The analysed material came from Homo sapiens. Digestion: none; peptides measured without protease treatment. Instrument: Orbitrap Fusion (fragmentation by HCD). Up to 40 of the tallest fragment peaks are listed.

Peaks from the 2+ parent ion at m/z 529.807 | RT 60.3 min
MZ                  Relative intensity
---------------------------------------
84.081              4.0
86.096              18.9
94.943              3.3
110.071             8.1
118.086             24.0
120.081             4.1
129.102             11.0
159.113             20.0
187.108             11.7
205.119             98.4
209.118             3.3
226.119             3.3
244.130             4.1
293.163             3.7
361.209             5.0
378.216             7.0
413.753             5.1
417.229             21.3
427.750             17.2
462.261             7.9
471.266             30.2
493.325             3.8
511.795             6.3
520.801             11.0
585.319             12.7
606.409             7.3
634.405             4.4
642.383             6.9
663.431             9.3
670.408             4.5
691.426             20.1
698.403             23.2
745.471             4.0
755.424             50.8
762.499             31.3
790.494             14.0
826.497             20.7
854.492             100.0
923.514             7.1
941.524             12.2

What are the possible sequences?
1. RLM(ox)PALGVSV (almost certain)

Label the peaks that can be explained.
  86.096 imm(L/I)
  118.086 y1
  187.108 y2-H2O
  205.119 y2
  226.119 int(GVS-H2O)
  244.130 int(GVS)
  293.163 b5++
  361.209 y4
  378.216 b7++
  417.229 b3
  427.750 b8++
  462.261 b9-H2O++
  471.266 b9++
  520.801 p-H2O++
  585.319 b5
  634.405 b6-CH4SO
  642.383 y7
  670.408 a6
  691.426 b7-CH4SO
  698.403 b6
  755.424 b7
  790.494 b8-CH4SO
  826.497 a8
  854.492 b8
  923.514 b9-H2O
  941.524 b9

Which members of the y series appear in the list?
y1, y2, y4 and y7.